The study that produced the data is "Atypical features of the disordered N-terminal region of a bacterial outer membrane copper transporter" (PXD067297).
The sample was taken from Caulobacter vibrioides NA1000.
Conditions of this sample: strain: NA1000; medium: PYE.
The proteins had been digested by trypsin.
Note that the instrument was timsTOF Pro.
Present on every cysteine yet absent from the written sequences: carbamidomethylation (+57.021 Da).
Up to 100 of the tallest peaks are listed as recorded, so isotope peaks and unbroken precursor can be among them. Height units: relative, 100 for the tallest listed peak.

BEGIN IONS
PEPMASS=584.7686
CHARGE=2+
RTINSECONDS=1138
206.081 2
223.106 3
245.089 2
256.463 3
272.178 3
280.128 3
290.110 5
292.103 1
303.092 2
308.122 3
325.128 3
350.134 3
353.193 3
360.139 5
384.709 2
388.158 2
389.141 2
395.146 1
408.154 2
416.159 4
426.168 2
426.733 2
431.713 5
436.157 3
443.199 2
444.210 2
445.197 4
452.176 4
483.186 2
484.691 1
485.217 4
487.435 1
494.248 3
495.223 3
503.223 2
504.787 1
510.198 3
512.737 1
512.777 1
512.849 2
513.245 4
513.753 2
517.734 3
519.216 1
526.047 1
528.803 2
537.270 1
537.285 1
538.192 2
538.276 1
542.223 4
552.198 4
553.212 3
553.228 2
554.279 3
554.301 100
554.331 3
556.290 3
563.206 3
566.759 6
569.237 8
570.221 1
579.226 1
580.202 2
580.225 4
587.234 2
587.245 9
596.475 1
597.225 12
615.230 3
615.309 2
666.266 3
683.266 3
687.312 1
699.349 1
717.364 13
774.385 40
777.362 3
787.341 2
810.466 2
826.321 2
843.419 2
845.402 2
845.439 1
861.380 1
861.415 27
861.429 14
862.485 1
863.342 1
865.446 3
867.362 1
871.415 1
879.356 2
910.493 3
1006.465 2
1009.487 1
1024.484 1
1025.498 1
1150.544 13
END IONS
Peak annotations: 554.30 = y5; 717.36 = y6; 774.39 = y7; 861.42 = y8; 1024.48 = y9; 512.74 = y9 2+; 308.12 = b3; 452.18 = b5; 615.23 = b6; 537.27 = y5-NH3; 1006.47 = y9-H2O; 290.11 = b3-H2O; 597.23 = b6-H2O; 879.36 = b9-H2O; 280.13 = a3; 587.25 = a6
Best match: GSYSGYPNAPR
Probability correct: 0.99
Elemental formula: C51H73N15O17 | Intensity explained: 52% | Bond coverage: 5 of 10 | From protein: TonB-dependent receptor (CCNA_01042, A0A0H3C705) | Organism: Caulobacter vibrioides | Measured neutral mass: 1167.523 Da | Order not shown by the fragments: G1-S2, P7-R11